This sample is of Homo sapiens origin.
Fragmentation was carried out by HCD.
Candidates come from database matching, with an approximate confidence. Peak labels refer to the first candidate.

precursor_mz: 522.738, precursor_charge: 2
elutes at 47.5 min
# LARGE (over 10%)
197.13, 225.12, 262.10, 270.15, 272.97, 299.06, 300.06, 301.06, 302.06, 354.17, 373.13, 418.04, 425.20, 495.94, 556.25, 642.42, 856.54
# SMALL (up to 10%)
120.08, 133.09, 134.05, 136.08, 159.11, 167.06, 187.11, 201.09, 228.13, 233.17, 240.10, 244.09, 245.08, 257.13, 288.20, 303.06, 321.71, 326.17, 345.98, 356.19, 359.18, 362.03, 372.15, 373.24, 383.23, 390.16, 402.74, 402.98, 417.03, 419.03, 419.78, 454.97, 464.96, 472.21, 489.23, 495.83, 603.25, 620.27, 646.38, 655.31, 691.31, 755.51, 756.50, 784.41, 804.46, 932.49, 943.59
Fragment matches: y1 (134.05) | a2 (197.13) | b2 (225.12) | y2-H2O (244.09) | y2-NH3 (245.08) | y2 (262.10) | a3 (326.17) | b3 (354.17) | internal VQQ (356.19) | internal MVQ (359.18) | y3-H2O (372.15) | y3-NH3 (373.13) | y3 (390.16) | b4 (425.20) | y4-NH3 (472.21) | y4 (489.23) | b5 (556.25) | y5-NH3 (603.25) | y5 (620.27) | b6 (655.31) | y6 (691.31)
Likeliest peptide: (pyro)-QLEAMVQQD
Confidence in the match: secure, 99%
Competing matches: none
Modifications: cyclisation to pyroglutamate on the N-terminus | Cleavages seen: 7 of 8 | Protein match: Trafficking protein particle complex subunit 12 (TRAPPC12, Q8WVT3) | Protein positions: 676-684 | Organism: Homo sapiens | Observed mass: 1043.461 Da | Order not fixed by the main ion series: Q1-L2